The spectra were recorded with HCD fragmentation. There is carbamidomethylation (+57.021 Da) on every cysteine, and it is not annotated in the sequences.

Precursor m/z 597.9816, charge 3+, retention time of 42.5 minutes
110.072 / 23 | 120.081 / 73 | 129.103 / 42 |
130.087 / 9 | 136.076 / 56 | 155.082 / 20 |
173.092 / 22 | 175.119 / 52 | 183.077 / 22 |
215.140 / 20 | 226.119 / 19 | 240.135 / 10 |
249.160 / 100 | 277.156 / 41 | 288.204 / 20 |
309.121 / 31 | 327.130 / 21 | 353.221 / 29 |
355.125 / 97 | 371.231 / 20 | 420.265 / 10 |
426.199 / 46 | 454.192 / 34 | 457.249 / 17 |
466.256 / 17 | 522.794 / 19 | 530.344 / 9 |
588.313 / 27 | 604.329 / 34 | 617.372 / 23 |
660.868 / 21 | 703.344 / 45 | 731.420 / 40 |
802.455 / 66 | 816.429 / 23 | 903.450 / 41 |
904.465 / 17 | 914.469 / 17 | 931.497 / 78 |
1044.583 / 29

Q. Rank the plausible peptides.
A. EAGDVIYIEANSGAVKR, 0.99

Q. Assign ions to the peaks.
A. 175.119 is y1 | 530.344 is y5 | 617.372 is y6 | 731.420 is y7 | 802.455 is y8 | 931.497 is y9 | 466.256 is y9^2+ | 1044.583 is y10 | 522.794 is y10^2+ | 604.329 is y11^2+ | 660.868 is y12^2+ | 914.469 is y9-17 | 457.249 is y9-18^2+ | 183.077 is b2-18 | 355.125 is b4-18 | 454.192 is b5-18 | 173.092 is a2 | 249.160 is IY-28 internal | 277.156 is IY internal | 136.076 is immonium Y

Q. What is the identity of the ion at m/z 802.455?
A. The identity of the m/z 802.455 peak is y8: the last 8 residues (ANSGAVKR), charge 1+.

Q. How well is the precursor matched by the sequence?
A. theoretical_mz=597.9794; error=+3.7 ppm.